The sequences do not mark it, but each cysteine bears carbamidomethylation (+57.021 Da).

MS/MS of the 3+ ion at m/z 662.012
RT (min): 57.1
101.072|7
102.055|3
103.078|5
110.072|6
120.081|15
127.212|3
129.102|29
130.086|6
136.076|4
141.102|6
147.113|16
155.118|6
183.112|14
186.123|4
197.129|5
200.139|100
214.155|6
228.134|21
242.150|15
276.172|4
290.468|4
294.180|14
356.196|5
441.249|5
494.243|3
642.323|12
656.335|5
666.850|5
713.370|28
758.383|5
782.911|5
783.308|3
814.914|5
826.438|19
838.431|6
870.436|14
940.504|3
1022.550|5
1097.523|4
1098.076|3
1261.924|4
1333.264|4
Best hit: NIQLEDGKM[Oxidation]ILASNFFK - very strong
Mods: oxidation on M9
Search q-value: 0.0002
Organism: Homo sapiens
Neutral mass: 1983.014 Da
Residues the ladder does not order: N1-I2, E5-I10, S13-N14
Peak identities: 147.113 y1, 294.180 y2, 441.249 y3, 642.323 y5, 713.370 y6, 826.438 y7, 758.383 y13^2+, 814.914 y14^2+, 228.134 b2, 356.196 b3, 129.102 y1-H2O, 130.086 y1-NH3, 276.172 y2-H2O, 870.436 y15-NH3^2+, 200.139 a2, 656.335 precursor-NH3^3+, 186.123 int GK, 214.155 int IQ-CO, 242.150 int IQ, 101.072 imm. Q, 102.055 imm. E, 120.081 imm. F

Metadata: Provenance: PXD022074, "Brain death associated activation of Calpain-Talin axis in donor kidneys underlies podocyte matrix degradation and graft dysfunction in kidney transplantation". Organism: Homo sapiens. Experimental condition: run type: fraction series; material: kidney cortex biopsy, pooled; fraction: gel slice 08. The peptides result from digestion with trypsin. Mass spectrometer: Q Exactive HF.